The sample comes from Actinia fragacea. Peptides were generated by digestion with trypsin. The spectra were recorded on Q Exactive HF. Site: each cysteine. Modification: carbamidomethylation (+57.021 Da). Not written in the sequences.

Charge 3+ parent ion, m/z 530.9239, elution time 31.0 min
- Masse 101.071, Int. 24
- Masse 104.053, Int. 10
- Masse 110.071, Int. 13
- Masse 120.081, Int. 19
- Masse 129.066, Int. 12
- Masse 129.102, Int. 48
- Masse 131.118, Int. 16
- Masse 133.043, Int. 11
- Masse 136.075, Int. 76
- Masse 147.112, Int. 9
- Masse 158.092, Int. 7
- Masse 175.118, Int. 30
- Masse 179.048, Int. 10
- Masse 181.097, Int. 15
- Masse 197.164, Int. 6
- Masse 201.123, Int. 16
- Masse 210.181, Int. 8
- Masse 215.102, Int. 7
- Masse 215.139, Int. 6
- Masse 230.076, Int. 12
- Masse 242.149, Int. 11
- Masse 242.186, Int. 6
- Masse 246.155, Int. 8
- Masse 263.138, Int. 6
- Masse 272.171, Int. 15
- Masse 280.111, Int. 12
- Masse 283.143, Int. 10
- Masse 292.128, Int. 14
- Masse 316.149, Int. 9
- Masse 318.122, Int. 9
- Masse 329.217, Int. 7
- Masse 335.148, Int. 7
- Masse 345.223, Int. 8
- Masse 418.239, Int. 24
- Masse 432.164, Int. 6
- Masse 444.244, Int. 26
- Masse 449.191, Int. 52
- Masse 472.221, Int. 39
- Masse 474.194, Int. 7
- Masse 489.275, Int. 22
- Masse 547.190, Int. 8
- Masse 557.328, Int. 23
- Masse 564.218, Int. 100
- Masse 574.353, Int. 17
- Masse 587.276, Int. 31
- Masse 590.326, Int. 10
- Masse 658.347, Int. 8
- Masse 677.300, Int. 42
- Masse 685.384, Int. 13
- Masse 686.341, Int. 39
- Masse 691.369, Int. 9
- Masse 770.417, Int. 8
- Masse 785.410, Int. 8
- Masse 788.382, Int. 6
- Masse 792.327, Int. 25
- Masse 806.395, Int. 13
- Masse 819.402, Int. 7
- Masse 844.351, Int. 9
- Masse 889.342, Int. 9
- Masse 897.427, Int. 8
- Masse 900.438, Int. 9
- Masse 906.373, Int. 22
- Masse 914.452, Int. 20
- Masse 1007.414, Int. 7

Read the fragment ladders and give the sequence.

The precursor, m/z 530.9239 with charge state 3+, has neutral mass 1589.750 Da.

y ladder as read from the C-terminus, with water plus a proton (19.018) as the base:
y1 175.118: +156.100 = R
y2 335.148: +160.030 = C(+57.02)
y3 449.191: +114.043 = N
y4 564.218: +115.027 = D
y5 677.300: +113.082 = L/I
y6 792.327: +115.027 = D
y7 906.373: +114.046 = N
From the last y ion to the intact peptide (MH+): 684.38 = a gap, not read here

For the b series, read from the N-terminus and start from a proton (1.007):
b2 242.186: +241.179 = tentatively K + L/I, order unknown
b3 329.217: +87.031 = S
b4 444.244: +115.027 = D
b5 557.328: +113.084 = L/I
b6 685.384: +128.056 = Q
b8 914.452: +229.068 = tentatively D + N, order unknown

Partial sequence: {241.179}SDLQNDLDNCR. L stands for leucine or isoleucine, which have the same mass.

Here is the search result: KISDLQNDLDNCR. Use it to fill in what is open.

The gap of 241.179 is KI, calculated 241.179.
Calculated mass 1589.747 Da; observed 1589.750 Da.

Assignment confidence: very strong
Explained peaks: y1 = 175.118 | y2 = 335.148 | y3 = 449.191 | y4 = 564.218 | y5 = 677.300 | y6 = 792.327 | y7 = 906.373 | b2 = 242.186 | b3 = 329.217 | b4 = 444.244 | b5 = 557.328 | b6 = 685.384 | b8 = 914.452 | y1-NH3 = 158.092 | y2-NH3 = 318.122 | y3-NH3 = 432.164 | y4-NH3 = 547.190 | y7-NH3 = 889.342 | b8-NH3 = 897.427 | int ISD = 316.149 | immonium Q = 101.071 | immonium C(cam) = 133.043